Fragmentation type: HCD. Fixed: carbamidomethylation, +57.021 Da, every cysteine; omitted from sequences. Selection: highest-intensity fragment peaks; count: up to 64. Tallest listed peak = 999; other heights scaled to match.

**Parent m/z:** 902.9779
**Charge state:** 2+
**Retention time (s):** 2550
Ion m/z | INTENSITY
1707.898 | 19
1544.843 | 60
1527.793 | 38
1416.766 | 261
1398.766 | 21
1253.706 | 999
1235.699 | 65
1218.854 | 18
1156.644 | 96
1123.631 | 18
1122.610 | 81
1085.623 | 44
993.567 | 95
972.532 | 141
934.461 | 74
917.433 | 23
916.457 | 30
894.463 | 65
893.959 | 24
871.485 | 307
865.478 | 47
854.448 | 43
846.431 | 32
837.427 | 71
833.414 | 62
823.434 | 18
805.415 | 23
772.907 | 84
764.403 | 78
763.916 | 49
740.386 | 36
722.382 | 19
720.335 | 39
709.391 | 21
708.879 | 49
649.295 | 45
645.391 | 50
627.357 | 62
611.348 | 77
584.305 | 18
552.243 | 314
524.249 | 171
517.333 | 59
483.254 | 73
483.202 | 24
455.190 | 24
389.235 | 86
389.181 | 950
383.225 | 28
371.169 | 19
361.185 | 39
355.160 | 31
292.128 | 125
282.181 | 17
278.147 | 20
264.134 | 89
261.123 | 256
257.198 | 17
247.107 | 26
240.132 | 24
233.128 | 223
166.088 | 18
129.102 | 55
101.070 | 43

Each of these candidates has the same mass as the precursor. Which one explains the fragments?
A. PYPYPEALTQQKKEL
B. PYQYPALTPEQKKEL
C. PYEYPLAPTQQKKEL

B (PYQYPALTPEQKKEL).

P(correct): 99%
Assignments:
389.235,y3
517.333,y4
645.391,y5
871.485,y7
972.532,y8
1085.623,y9
1156.644,y10
1253.706,y11
627.357,y11(2+)
1416.766,y12
1707.898,y14
854.448,y14(2+)
261.123,b2
389.181,b3
552.243,b4
649.295,b5
720.335,b6
833.414,b7
934.461,b8
772.907,b13(2+)
837.427,b14(2+)
1235.699,y11-18
1398.766,y12-18
371.169,b3-18
916.457,b8-18
917.433,b8-17
233.128,a2
361.185,a3
524.249,a4
894.463,precursor-17(2+)
257.198,KK internal
264.134,YQ-28 internal
282.181,PAL internal
292.128,YQ internal
355.160,PEQ internal
383.225,PALT internal
455.190,YQY internal
483.254,PEQK internal
611.348,PEQKK internal
740.386,PEQKKE internal
101.070,imm(Q)